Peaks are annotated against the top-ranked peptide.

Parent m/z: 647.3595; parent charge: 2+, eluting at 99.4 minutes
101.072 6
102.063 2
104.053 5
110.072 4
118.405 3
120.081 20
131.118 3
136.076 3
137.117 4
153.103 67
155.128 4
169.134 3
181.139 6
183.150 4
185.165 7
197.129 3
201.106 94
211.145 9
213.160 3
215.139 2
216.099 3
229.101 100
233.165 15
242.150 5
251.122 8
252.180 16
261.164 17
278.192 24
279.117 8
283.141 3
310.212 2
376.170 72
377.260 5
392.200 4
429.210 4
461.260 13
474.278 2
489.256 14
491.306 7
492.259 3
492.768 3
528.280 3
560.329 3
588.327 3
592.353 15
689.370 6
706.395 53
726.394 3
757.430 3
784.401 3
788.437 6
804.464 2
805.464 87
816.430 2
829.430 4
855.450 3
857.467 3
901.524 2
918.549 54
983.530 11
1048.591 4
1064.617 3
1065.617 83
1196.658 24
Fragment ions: 181.139 y(1)+ +R(+6); 278.192 y(2)+ +P; 377.260 y(3)+ +V; 491.306 y(4)+ +N; 592.353 y(5)+ +T; 706.395 y(6)+ +N; 805.464 y(7)+ +V; 918.549 y(8)+ +I; 1065.617 y(9)+ +F; 1196.658 y(10)+ +M; 229.101 b(2)+ +PM; 376.170 b(3)+ +F; 489.256 b(4)+ +I; 588.327 b(5)+ +V; 261.164 y(2)-NH3+; 474.278 y(4)-NH3+; 689.370 y(6)-NH3+; 788.437 y(7)-NH3+; 901.524 y(8)-NH3+; 1048.591 y(9)-NH3+; 201.106 a(2)+; 461.260 a(4)+; 560.329 a(5)+; 169.134 int(VP-CO); 185.165 int(IV-CO); 197.129 int(VP); 213.160 int(IV); 216.099 int(NT); 251.122 int(MF-CO); 279.117 int(MF); 392.200 int(MFI); 429.210 int(VNTN); 104.053 immonium M; 120.081 immonium F
First choice: PMFIVNTNVPR(+6)
Match confidence: high
Other possibilities: none close
PTMs: a heavy SILAC label on R11
Theoretical neutral mass: 1292.7007 Da
Precursor mass error: +2.9 ppm
From protein: Macrophage migration inhibitory factor (MIF, P14174)
Precursor neutral mass: 1292.704 Da
Residues the ladder does not order: none

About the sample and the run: Material from Homo sapiens was analysed. Recorded for this sample: strain: MKN-74; material: cells; health: stomach cancer; fraction: fraction 7. Enzyme used for proteolysis: trypsin. Spectra from Q Exactive, fragmentation method HCD.